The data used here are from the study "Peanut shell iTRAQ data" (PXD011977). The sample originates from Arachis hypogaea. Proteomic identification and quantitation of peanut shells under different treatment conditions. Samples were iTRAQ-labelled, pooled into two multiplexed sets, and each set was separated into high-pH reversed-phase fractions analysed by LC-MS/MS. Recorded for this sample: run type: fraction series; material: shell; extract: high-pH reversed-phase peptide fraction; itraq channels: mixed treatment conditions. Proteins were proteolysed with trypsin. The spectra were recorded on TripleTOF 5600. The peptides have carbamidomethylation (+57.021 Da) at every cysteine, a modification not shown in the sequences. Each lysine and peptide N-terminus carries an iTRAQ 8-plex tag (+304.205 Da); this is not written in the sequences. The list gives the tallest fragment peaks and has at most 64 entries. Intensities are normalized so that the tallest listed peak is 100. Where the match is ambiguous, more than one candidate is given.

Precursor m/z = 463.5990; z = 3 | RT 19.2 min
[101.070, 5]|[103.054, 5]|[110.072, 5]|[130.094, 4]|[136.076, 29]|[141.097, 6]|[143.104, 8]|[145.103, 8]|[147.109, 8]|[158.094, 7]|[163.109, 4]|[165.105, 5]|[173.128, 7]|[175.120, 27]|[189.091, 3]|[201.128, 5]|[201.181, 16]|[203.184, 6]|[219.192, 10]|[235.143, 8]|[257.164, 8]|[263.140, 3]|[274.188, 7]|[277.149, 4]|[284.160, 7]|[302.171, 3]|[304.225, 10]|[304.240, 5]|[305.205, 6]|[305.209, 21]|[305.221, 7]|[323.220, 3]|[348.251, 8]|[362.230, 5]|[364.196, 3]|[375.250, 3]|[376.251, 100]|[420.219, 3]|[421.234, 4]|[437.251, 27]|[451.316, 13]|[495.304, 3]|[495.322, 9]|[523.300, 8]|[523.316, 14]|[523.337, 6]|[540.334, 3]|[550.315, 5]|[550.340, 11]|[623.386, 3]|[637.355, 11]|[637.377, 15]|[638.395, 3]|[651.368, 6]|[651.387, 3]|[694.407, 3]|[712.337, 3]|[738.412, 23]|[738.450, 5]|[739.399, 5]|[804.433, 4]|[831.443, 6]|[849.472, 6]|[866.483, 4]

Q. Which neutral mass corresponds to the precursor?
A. It comes to 1387.775 Da, via (m/z − 1.00728) × 3.

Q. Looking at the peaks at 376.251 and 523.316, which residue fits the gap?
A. The residue matching the gap of 147.065 is phenylalanine (F), residue mass 147.068.

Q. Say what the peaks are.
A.
y1 +R 175.12
y2 +V 274.19
y3 +Y 437.25
y4 +L 550.34
y5 +S 637.38
y6 +T 738.41
y7 +Q 866.48
b1 +A 376.25
b2 +F 523.32
b3 +Q 651.37
y1-NH3 158.09
y2-NH3 257.16
y3-NH3 420.22
a1 348.25
a2 495.32
a3 623.39
internal-YV-CO 235.14
internal-YV 263.14
internal-TSL-H2O 284.16
internal-TSL 302.17
Imm-Q 101.07
Imm-Y 136.08

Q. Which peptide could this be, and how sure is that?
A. AFQTSLYVR (very strong)

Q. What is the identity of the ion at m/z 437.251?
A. m/z 437.251 is labelled y3, which refers to the last 3 residues (YVR), charge 1+.

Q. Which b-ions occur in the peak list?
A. b1, b2 and b3.

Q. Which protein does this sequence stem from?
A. Beta-galactosidase (Ahy_A09g041488, A0A445BCW3), residues 1032 to 1040; the same sequence is also encoded elsewhere (other genes: 2).

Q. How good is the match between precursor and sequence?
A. That is an error of -1.1 ppm, since the calculated m/z is 463.5995.